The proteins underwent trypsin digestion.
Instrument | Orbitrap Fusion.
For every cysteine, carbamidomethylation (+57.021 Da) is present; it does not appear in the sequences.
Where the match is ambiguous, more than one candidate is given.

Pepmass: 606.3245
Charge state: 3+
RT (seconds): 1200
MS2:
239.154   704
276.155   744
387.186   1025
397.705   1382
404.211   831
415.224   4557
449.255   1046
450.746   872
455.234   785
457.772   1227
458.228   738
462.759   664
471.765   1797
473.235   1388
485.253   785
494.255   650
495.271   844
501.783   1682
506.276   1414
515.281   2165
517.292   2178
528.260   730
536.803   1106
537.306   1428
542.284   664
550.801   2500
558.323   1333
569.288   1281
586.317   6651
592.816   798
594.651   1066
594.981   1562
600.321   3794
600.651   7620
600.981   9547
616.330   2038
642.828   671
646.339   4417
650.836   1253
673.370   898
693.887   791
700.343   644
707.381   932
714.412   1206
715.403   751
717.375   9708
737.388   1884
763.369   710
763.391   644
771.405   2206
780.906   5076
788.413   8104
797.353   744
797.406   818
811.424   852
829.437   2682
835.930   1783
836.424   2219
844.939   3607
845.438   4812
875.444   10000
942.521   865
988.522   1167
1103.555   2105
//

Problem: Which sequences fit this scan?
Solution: KQSEIKDLSAAELQEK (near certain, 99%)

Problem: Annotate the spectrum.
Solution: y2 276.155; y3 404.211; y4 517.292; y5 646.339; y6 717.375; y7 788.413; y8 875.444; y9 988.522; y10 1103.555; y11 2+ 616.330; y13 2+ 737.388; y14 2+ 780.906; y15 2+ 844.939; b4 473.235; b5 586.317; b6 714.412; b7 829.437; b7 2+ 415.224; b8 942.521; b8 2+ 471.765; b9 2+ 515.281; b10 2+ 550.801; b12 2+ 650.836; b13 2+ 707.381; b14 2+ 771.405; b15 2+ 835.930; y3-NH3 387.186; y6-NH3 700.343; y15-NH3 2+ 836.424; b5-NH3 569.288; b7-H2O 811.424; b8-H2O 2+ 462.759; b9-H2O 2+ 506.276; b10-NH3 2+ 542.284; a5 558.323; p-H2O 3+ 600.321; p-NH3 3+ 600.651; p-NH3 3+ isotope 600.981; y15 2+ isotope 845.438

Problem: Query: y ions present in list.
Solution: y2, y3, y4, y5, y6, y7, y8, y9, y10, y11, y13, y14 and y15.

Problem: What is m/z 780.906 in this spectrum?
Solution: The ion y14 2+ gives the peak at m/z 780.906; it corresponds to the last 14 residues (SEIKDLSAAELQEK), charge 2+.